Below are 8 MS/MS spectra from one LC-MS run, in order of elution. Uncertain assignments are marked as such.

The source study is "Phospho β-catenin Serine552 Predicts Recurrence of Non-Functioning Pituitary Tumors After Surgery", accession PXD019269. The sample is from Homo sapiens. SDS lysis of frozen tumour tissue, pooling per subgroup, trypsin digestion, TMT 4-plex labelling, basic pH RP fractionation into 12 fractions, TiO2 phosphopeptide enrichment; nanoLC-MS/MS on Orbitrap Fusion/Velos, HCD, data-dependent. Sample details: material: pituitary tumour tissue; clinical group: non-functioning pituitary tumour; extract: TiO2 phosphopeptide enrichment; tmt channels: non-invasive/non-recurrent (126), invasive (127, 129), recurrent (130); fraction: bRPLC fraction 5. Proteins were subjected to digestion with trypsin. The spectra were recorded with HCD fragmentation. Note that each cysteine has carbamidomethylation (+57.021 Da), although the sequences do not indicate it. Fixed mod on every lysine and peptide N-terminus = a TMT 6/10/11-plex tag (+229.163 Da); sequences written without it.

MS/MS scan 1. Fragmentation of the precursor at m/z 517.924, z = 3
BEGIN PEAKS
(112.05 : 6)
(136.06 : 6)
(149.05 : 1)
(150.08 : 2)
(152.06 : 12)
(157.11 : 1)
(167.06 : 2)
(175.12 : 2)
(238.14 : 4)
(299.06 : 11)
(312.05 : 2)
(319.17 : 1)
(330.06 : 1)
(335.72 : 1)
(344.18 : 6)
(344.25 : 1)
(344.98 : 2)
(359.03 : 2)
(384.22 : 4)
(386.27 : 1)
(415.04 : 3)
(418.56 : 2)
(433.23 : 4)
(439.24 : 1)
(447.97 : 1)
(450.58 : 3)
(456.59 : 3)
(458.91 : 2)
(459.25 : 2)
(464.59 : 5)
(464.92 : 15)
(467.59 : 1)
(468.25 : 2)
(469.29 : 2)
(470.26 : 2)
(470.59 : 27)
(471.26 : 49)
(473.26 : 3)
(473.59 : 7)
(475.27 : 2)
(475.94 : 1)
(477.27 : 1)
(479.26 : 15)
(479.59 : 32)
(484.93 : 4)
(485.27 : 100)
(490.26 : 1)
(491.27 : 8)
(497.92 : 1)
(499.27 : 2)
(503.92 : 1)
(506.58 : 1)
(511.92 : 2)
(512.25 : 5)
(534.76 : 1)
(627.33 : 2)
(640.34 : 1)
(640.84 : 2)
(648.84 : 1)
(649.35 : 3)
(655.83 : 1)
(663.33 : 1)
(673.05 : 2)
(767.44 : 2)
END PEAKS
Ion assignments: 175.12 y1, 319.17 y3, 238.14 y4++, 344.18 y6++, 386.27 b1, 157.11 y1-H2O, 534.76 y10-H3PO4++, 767.44 b5-H3PO4, 384.22 b5-H3PO4++, 490.26 b7-H3PO4++, 640.34 b10-H3PO4++, 485.27 prec-H3PO4+++, 511.92 prec-H2O+++, 512.25 prec-NH3+++, 640.84 b10-H3PO4++ isotope
Top hit: RPNTS[+79.9663]PDRGSR
Assignment confidence: 0.90
Could also be: RPNT[+79.9663]SPDRGSR, probability 0.05
Positional isomers that this scan does not fully resolve.

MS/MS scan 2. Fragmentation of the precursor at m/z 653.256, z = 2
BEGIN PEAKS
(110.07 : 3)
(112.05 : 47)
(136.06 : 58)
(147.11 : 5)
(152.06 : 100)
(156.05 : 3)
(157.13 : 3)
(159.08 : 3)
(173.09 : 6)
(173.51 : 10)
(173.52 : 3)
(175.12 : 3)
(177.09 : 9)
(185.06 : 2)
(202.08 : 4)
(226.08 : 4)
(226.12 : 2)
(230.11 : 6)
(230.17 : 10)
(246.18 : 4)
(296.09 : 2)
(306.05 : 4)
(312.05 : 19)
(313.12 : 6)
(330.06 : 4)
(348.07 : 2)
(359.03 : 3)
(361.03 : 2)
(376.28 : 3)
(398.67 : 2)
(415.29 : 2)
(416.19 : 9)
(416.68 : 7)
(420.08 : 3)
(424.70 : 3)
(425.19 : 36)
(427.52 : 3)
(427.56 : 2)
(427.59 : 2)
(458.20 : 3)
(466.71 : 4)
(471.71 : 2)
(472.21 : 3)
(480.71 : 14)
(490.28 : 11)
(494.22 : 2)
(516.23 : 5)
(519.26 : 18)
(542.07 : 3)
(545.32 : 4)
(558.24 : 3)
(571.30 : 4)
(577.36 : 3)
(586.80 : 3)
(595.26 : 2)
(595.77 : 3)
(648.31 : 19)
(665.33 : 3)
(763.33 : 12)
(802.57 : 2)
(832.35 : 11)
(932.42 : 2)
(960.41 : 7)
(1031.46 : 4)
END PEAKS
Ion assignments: 177.09 y2, 519.26 b3, 648.31 b4, 763.33 b5, 159.08 y2-H2O, 230.11 y3-H2O, 832.35 b6-H3PO4, 960.41 b7-H3PO4, 1031.46 b8-H3PO4, 230.17 intact tag
Top hit: SSDEDS[+79.9663]QATG
Assignment confidence: 0.99
Could also be: none

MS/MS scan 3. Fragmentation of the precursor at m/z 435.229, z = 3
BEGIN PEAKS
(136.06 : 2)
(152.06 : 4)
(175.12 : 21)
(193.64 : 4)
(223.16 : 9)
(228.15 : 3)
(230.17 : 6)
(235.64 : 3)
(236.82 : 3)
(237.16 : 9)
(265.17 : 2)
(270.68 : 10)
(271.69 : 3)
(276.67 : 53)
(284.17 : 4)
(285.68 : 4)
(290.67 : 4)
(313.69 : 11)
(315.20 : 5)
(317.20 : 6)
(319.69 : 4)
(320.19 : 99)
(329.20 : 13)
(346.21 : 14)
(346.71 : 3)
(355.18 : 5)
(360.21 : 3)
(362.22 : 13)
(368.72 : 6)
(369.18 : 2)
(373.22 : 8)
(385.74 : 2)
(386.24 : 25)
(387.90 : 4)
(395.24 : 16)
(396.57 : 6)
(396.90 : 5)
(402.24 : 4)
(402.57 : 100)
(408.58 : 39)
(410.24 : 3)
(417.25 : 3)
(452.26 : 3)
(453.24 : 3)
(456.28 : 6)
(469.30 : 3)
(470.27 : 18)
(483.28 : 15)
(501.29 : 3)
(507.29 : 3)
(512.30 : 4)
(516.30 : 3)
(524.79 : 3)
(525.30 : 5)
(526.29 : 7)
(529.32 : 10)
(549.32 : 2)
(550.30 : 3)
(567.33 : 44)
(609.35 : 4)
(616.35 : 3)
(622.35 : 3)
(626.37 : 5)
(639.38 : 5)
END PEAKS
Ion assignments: 175.12 y1, 373.22 y3, 470.27 y4, 235.64 y4++, 567.33 y5, 284.17 y5++, 193.64 b1++, 237.16 b2++, 285.68 b3++, 369.18 b4++, 452.26 y4-H2O, 453.24 y4-NH3, 549.32 y5-H2O, 550.30 y5-NH3, 456.28 b2-NH3, 639.38 b4-H3PO4, 320.19 b4-H3PO4++, 368.72 b5-H3PO4++, 417.25 b6-H3PO4++, 516.30 b8-H3PO4++, 402.57 prec-H3PO4+++, 230.17 intact tag
Top hit: RSPS[+79.9663]PPPTR
Assignment confidence: 0.99
Could also be: none

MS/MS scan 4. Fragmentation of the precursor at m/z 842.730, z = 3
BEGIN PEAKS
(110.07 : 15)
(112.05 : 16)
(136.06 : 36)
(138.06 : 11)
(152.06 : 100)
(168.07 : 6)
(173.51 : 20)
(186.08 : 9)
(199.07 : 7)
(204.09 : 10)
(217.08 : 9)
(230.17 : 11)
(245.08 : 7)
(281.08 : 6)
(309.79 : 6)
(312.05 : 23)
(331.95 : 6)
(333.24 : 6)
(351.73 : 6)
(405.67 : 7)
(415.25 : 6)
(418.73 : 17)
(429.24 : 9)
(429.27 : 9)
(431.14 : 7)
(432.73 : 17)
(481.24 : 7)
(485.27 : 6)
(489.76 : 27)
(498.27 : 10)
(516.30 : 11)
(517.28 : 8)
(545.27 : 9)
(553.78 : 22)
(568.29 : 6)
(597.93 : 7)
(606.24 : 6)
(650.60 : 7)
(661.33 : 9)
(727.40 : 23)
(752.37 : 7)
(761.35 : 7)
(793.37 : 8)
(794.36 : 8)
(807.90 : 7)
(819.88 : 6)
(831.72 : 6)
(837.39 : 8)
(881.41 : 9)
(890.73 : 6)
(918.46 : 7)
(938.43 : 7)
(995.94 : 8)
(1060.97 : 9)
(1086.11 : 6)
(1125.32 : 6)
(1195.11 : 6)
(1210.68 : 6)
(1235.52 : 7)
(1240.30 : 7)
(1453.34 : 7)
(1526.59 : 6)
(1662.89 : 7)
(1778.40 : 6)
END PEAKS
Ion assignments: 517.28 y5, 661.33 y7, 918.46 y10, 415.25 b2, 516.30 b3, 727.40 b5, 432.73 b6++, 489.76 b7++, 553.78 b8++, 761.35 b12++, 481.24 b7-NH3++, 545.27 b8-NH3++, 110.07 imm H, 230.17 intact tag
Top hit: GQTPNHNQQDGDSGSLGSPSASR
Assignment confidence: 0.90
Could also be: none

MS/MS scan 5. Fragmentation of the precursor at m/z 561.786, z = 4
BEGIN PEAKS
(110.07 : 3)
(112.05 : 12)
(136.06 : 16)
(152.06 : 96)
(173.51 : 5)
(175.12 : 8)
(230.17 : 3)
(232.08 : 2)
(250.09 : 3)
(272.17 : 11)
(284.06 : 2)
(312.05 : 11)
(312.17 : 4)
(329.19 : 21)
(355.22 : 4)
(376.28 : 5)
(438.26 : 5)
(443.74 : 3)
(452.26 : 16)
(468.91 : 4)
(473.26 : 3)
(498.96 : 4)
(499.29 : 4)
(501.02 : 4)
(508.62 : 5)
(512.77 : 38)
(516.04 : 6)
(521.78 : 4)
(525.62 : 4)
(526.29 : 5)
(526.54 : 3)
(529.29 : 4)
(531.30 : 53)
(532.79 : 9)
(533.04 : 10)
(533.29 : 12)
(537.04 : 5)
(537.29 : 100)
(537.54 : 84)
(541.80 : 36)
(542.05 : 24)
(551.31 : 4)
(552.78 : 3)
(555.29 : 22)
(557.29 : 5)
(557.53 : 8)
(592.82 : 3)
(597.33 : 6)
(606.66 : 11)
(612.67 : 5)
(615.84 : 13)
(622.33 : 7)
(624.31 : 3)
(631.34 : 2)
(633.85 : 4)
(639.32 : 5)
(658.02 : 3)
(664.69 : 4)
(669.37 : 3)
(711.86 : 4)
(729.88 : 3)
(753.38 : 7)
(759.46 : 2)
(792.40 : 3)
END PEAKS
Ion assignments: 175.12 y1, 329.19 y3, 555.29 y5, 355.22 b4++, 452.26 b6++, 551.31 b8++, 639.32 b15+++, 312.17 y3-NH3, 624.31 y6-H3PO4, 792.40 y8-H3PO4, 622.33 y12-H3PO4++, 443.74 b6-NH3++, 669.37 b10-NH3++, 537.29 prec-H3PO4++++, 557.29 prec-H2O++++, 557.53 prec-NH3++++, 110.07 imm H, 230.17 intact tag, 537.54 prec-H3PO4++++ isotope
Top hit: RPPEGHPTPRPAS[+79.9663]PEPGR
Assignment confidence: 0.85
Could also be: none

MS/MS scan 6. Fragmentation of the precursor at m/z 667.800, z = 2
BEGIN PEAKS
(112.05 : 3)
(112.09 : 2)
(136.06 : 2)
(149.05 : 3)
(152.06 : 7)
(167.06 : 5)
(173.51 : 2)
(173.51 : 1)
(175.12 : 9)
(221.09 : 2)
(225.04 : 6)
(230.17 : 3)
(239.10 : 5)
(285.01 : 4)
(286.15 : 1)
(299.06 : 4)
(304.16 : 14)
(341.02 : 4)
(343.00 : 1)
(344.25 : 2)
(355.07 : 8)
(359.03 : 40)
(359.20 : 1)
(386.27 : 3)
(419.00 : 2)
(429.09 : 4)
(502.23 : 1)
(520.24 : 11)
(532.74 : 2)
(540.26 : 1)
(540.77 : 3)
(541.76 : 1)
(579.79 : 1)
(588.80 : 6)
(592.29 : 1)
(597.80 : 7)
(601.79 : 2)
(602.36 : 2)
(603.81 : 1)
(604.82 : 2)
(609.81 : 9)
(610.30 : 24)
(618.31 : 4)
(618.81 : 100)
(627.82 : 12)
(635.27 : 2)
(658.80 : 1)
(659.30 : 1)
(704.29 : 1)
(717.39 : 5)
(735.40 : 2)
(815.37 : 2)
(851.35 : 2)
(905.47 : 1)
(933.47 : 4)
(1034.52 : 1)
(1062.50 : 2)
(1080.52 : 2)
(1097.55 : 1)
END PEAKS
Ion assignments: 175.12 y1, 304.16 y2, 520.24 y4, 635.27 y5, 386.27 b1, 815.37 b4, 286.15 y2-H2O, 502.23 y4-H2O, 704.29 y6-H3PO4, 851.35 y7-H3PO4, 602.36 b3-H3PO4, 717.39 b4-H3PO4, 359.20 b4-H3PO4++, 933.47 b6-H3PO4, 1062.50 b7-H3PO4, 618.81 prec-H3PO4++, 658.80 prec-H2O++, 112.09 imm R-NH3, 230.17 intact tag, 659.30 prec-H2O++ isotope
Top hit: RFS[+79.9663]DSEER
Assignment confidence: 0.99
Could also be: none

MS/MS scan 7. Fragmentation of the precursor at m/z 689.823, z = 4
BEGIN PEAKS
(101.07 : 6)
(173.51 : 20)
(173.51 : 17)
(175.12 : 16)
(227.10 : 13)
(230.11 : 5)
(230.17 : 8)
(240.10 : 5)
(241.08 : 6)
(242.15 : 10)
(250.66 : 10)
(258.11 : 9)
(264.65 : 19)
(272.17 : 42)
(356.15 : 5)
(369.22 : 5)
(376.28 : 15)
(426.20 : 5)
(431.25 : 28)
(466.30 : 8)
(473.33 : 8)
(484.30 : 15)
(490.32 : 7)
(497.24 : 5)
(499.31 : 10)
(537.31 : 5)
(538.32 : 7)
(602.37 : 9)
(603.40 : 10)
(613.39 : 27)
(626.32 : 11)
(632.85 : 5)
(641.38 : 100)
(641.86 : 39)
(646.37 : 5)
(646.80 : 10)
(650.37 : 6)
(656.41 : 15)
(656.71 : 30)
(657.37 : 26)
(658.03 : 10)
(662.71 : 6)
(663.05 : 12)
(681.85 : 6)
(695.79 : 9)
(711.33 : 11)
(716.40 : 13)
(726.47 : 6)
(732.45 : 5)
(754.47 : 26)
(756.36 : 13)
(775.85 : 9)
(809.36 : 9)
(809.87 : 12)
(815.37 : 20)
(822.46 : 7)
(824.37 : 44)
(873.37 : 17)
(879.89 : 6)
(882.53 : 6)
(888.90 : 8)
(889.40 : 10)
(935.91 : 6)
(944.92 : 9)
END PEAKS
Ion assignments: 175.12 y1, 272.17 y2, 695.79 y11++, 873.37 y14++, 431.25 b3, 641.38 b5, 754.47 b6, 882.53 b7, 646.80 y11-H3PO4++, 711.33 y12-H3PO4++, 775.85 y13-H3PO4++, 824.37 y14-H3PO4++, 888.90 y15-H3PO4++, 613.39 a5, 726.47 a6, 356.15 int. EPE, 101.07 imm Q, 230.17 intact tag, 889.40 y15-H3PO4++ isotope
Top hit: GGSPIIQEPEEPSEHREESS[+79.9663]PR
Assignment confidence: 0.75
Could also be: GGSPIIQEPEEPSEHREES[+79.9663]SPR, probability 0.10; GGSPIIQEPEEPS[+79.9663]EHREESSPR, probability 0.05
Positional isomers that this scan does not fully resolve.

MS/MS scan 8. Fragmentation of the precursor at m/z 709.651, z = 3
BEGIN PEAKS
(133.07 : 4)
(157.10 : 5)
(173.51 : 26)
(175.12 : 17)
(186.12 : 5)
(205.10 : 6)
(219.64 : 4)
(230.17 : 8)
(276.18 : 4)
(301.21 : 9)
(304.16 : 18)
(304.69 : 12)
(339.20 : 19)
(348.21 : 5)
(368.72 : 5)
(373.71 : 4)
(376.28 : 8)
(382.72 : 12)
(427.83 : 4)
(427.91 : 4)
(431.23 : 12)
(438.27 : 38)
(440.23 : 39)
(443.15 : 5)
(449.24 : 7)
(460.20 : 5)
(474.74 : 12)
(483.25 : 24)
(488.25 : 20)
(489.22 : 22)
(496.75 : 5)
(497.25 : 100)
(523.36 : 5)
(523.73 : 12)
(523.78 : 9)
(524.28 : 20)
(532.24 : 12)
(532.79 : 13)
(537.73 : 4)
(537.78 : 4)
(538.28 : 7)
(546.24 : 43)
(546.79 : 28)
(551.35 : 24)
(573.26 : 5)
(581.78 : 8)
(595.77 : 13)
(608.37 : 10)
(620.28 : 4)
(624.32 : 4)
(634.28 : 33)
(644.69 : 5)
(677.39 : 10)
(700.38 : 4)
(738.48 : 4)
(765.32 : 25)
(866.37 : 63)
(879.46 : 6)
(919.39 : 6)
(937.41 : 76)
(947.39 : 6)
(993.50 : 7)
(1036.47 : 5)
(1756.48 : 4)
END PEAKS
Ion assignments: 175.12 y1, 304.16 y2, 634.28 y5, 765.32 y6, 866.37 y7, 937.41 y8, 1036.47 y9, 301.21 b1, 438.27 b2, 219.64 b2++, 551.35 b3, 276.18 b3++, 608.37 b4, 304.69 b4++, 489.22 b7++, 546.24 b8++, 595.77 b9++, 919.39 y8-H2O, 460.20 y8-H2O++, 677.39 b5-H3PO4, 339.20 b5-H3PO4++, 382.72 b6-H3PO4++, 879.46 b7-H3PO4, 440.23 b7-H3PO4++, 993.50 b8-H3PO4, 497.25 b8-H3PO4++, 537.73 b8-NH3++, 546.79 b9-H3PO4++, 523.36 a3, 230.17 intact tag
Top hit: AHLGS[+79.9663]SDNVATMSNEER
Assignment confidence: 0.55
Could also be: AHLGSS[+79.9663]DNVATMSNEER, probability 0.40
Positional isomers that this scan does not fully resolve.